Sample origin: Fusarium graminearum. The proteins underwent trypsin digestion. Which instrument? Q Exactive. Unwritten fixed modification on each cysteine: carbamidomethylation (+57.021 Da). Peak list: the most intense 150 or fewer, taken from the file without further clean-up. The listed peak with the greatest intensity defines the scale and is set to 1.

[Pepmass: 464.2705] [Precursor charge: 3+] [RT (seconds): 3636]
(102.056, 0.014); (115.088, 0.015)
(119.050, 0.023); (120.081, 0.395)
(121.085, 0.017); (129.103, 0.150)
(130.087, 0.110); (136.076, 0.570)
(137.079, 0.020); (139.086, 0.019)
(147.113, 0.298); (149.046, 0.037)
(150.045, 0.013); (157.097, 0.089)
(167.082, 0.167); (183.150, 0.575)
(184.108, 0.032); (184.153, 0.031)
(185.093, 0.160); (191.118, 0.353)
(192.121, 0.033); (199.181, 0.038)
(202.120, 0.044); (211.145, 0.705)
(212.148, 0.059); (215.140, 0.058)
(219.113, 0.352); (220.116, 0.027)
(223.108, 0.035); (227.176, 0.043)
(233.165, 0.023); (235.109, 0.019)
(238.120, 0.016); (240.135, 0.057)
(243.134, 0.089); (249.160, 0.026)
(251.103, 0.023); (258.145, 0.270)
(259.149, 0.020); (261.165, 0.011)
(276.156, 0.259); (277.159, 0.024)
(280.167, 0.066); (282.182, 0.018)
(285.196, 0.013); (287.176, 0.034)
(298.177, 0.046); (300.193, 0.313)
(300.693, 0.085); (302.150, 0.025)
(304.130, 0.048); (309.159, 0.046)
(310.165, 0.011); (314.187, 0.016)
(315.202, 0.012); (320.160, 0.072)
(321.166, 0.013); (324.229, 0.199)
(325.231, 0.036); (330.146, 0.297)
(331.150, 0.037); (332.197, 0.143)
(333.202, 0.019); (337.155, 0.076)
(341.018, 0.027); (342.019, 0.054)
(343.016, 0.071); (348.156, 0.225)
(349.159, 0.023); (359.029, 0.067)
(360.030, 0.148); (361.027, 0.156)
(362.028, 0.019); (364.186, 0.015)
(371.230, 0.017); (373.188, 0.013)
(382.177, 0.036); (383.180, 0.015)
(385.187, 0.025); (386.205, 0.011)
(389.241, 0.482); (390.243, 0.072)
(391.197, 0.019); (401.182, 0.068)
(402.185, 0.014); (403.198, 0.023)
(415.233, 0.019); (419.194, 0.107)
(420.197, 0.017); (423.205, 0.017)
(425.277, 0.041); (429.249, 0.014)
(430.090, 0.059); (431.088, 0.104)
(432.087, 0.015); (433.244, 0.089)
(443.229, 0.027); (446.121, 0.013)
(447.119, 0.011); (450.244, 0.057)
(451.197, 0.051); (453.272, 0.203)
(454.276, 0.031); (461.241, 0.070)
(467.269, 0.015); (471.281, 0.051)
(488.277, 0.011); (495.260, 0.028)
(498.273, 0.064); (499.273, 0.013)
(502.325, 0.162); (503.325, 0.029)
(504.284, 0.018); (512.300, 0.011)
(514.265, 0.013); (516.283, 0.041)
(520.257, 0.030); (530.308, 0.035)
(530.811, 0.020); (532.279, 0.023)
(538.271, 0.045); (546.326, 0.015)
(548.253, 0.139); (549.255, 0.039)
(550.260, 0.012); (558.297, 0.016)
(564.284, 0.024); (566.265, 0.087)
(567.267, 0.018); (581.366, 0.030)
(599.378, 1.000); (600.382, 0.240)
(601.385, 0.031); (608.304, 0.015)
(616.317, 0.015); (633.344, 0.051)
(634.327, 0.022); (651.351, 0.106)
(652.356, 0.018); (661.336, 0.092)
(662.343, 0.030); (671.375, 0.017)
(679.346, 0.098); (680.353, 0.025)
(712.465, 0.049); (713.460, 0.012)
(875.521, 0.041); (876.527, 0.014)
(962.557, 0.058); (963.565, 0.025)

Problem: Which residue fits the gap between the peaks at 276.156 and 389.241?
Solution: A gap of 113.085 fits leucine or isoleucine (L/I), residue mass 113.084.

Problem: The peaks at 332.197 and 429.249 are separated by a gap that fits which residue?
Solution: The match is proline (P): gap 97.052, residue mass 97.053.

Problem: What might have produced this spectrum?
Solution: AFLPSYIPIIEK 0.99

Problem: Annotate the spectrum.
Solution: 102.056 -> imm. E | 120.081 -> imm. F | 121.085 -> imm. F+i | 129.103 -> y1-H2O | 130.087 -> y1-NH3 | 136.076 -> imm. Y | 137.079 -> imm. Y+i | 147.113 -> y1 | 157.097 -> int(PS-CO) | 167.082 -> int(PS-H2O) | 183.150 -> int(LP-CO) | 184.153 -> int(LP-CO)+i | 185.093 -> int(PS) | 191.118 -> a2 | 192.121 -> a2+i | 199.181 -> int(II-CO) | 211.145 -> int(LP) | 212.148 -> int(LP)+i | 215.140 -> int(IE-CO) | 219.113 -> b2 | 220.116 -> b2+i | 223.108 -> int(SY-CO) | 227.176 -> int(II) | 243.134 -> int(IE) | 251.103 -> int(SY) | 258.145 -> y2-H2O | 259.149 -> y2-H2O+i | 276.156 -> y2 | 277.159 -> y2+i | 280.167 -> int(LPS-H2O) | 298.177 -> int(LPS) | 300.193 -> y5²⁺ | 300.693 -> y5²⁺+i | 314.187 -> b3-H2O | 324.229 -> int(IPI) | 325.231 -> int(IPI)+i | 330.146 -> int(PSY-H2O) | 331.150 -> int(PSY-H2O)+i | 332.197 -> b3 | 333.202 -> b3+i | 348.156 -> int(PSY) | 349.159 -> int(PSY)+i | 364.186 -> int(SYI) | 371.230 -> y3-H2O | 389.241 -> y3 | 390.243 -> y3+i | 429.249 -> b4 | 453.272 -> int(PIIE) | 454.276 -> int(PIIE)+i | 461.241 -> int(LPSY) | 498.273 -> b5-H2O | 499.273 -> b5-H2O+i | 502.325 -> y4 | 503.325 -> y4+i | 516.283 -> b5 | 530.308 -> y9²⁺ | 530.811 -> y9²⁺+i | 558.297 -> int(PSYIP) | 581.366 -> y5-H2O | 599.378 -> y5 | 600.382 -> y5+i | 601.385 -> y5+2i | 651.351 -> a6 | 652.356 -> a6+i | 661.336 -> b6-H2O | 662.343 -> b6-H2O+i | 671.375 -> int(PSYIPI) | 679.346 -> b6 | 680.353 -> b6+i | 712.465 -> y6 | 875.521 -> y7 | 876.527 -> y7+i | 962.557 -> y8 | 963.565 -> y8+i

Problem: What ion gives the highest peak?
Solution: Peak m/z 599.378 -> y5: the last 5 residues (PIIEK), charge 1+.

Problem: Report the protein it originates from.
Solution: coproporphyrinogen oxidase (MDCFG202_LOCUS117588, A0A8H3JSV0, Gibberella zeae), residues 315 to 326 (other genes whose proteins hold it: 1).